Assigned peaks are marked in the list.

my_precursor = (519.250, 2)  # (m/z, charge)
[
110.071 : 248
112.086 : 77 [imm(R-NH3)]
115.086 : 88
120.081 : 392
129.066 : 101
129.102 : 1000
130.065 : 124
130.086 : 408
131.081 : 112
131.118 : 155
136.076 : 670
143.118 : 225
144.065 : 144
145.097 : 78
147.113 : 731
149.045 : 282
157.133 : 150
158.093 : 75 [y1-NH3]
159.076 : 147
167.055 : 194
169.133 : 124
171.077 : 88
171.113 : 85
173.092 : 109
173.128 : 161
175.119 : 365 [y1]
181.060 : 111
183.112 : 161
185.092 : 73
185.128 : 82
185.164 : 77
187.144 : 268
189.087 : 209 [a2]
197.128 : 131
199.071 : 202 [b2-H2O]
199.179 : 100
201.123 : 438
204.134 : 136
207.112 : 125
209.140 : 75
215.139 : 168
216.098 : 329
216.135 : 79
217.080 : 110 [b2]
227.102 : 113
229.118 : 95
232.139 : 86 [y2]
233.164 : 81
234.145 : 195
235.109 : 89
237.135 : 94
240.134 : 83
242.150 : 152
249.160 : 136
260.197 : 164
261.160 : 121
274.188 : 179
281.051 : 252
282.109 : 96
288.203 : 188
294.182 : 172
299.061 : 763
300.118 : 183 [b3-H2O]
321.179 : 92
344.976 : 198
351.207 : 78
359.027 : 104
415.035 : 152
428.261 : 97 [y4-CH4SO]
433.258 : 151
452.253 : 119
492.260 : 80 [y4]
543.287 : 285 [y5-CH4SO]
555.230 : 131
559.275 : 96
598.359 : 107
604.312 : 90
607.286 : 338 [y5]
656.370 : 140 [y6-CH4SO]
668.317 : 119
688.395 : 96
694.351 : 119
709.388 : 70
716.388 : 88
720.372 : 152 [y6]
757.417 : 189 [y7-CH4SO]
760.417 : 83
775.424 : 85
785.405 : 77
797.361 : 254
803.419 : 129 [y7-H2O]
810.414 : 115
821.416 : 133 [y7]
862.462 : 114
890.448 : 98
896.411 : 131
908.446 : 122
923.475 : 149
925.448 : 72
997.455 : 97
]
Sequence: DTTIDM(+15.99)LGR
Est. probability: 90%
Could also be: none found
Chemical formula: C41H72N12O17S | Monoisotopic mass: 1036.4859 Da | Cleavages seen: 6 of 8 | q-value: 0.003

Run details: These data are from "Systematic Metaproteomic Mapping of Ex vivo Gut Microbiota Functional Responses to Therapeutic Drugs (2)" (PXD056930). Sample conditions: organism: human gut metagenome; material: feces (ex vivo cultured gut microbiota). The peptides come from proteins digested with trypsin. Instrument: Orbitrap Exploris 480; fragmentation: HCD.